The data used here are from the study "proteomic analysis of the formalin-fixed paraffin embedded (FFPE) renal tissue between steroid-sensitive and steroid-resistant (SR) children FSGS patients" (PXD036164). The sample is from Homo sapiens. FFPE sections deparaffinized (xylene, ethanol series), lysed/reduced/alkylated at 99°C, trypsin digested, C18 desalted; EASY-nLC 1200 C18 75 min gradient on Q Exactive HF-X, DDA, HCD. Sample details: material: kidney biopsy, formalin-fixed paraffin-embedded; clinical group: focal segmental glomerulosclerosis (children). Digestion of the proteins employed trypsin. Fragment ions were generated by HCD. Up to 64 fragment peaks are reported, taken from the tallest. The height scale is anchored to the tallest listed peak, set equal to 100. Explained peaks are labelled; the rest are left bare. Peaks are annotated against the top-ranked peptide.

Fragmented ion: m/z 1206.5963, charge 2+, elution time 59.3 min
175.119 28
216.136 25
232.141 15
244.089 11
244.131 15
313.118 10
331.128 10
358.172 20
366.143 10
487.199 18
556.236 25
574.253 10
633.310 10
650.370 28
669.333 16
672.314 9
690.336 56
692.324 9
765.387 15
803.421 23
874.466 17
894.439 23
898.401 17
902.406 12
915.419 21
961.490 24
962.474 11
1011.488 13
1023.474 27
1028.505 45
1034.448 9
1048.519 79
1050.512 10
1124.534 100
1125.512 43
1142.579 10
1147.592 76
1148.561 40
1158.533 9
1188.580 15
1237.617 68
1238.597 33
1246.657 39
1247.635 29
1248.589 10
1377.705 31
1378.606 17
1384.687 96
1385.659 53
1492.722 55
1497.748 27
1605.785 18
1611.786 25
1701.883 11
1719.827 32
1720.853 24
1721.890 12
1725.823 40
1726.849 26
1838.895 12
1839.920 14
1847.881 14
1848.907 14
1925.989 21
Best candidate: unidentified